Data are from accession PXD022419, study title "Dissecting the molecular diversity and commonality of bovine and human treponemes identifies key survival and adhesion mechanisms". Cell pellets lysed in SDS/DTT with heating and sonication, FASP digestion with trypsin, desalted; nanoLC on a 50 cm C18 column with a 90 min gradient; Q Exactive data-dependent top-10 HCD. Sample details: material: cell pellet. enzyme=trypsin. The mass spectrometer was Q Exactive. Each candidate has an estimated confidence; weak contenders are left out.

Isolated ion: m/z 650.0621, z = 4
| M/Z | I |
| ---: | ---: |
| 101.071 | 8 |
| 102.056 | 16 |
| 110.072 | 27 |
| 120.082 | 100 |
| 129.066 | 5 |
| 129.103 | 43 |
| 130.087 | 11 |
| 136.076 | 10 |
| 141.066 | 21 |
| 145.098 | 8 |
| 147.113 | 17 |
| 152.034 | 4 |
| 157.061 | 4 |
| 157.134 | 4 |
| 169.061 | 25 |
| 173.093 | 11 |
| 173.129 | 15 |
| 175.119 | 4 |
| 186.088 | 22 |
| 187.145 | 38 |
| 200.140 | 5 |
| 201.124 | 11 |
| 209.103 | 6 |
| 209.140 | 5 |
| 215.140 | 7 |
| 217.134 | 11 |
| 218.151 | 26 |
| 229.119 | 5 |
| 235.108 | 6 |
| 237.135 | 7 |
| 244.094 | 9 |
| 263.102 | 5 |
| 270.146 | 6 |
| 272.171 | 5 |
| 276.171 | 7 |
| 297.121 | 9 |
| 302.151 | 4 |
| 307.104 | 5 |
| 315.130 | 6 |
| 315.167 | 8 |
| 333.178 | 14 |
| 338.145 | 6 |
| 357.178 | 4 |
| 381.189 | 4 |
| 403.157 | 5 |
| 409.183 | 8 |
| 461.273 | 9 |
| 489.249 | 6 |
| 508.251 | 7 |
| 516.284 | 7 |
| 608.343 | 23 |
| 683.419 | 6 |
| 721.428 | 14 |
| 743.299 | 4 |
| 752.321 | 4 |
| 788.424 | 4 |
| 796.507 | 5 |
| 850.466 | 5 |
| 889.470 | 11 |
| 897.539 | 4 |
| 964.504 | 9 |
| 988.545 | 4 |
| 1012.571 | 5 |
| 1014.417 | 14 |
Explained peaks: 147.11 (y1), 218.15 (y2), 333.18 (y3), 461.27 (y4), 608.34 (y5), 721.43 (y6), 850.47 (y7), 964.50 (y8), 186.09 (b2), 129.10 (y1-H2O), 130.09 (y1-NH3), 200.14 (y2-H2O), 201.12 (y2-NH3), 315.17 (y3-H2O), 169.06 (b2-NH3), 209.10 (internal AH), 209.14 (internal HV-CO), 229.12 (internal VE), 235.11 (internal DF-CO), 237.14 (internal HV), 244.09 (internal NE), 263.10 (internal DF), 276.17 (internal FK), 338.15 (internal EAH), 357.18 (internal NEI), 409.18 (internal AEAH), 102.06 (imm E), 110.07 (imm H), 120.08 (imm F)
Leading candidate: ANSSIAEAHVEDFDFNEIFKDAK
P(correct): 0.90
Theoretical neutral mass: 2596.2082 Da
Share of listed intensity explained: 62%
Cleavages seen: 9 of 22
Measured neutral mass: 2596.219 Da
Residues the ladder does not order: A1-N2, S3-F15
Another precursor seems to contribute: TLPFGTLVEVTNLDNGKK (3+, m/z 649.36): 215.14 (b2), 516.28 (b5), 788.42 (y7), 889.47 (y8), 988.55 (y9)